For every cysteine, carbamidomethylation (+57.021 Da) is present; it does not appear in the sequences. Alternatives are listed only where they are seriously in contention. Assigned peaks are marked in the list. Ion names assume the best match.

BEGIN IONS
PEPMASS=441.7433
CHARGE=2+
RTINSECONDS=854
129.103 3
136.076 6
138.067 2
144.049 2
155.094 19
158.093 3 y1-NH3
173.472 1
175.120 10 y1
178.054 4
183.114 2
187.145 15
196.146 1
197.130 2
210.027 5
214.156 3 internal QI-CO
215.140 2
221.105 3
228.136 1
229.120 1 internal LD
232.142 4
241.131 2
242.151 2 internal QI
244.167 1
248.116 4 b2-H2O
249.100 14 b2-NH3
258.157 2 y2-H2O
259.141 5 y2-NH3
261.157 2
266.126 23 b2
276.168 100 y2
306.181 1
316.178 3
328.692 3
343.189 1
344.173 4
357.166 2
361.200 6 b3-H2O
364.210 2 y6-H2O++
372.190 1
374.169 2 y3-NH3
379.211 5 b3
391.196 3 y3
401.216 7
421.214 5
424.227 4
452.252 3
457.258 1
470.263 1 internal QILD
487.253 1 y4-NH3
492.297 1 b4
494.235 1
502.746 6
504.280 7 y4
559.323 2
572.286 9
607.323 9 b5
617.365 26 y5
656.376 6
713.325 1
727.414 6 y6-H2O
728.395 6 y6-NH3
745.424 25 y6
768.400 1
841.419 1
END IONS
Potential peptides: {"HQILDTR": "99%"}
Share of listed intensity explained: 66% | Organism: Kuenenia stuttgartiensis | Neutral mass: 881.472 Da | Residues whose order the peaks leave open: none

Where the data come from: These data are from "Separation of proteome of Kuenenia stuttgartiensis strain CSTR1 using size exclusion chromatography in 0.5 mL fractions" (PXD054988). Species of origin: Candidatus Kuenenia stuttgartensis. Experimental condition: run type: fraction series; strain: CSTR1; material: cell extract; extract: size exclusion fraction F18 (0.5 mL); fraction: F18. Protease: trypsin. Acquisition details: instrument Orbitrap Fusion, fragmentation HCD.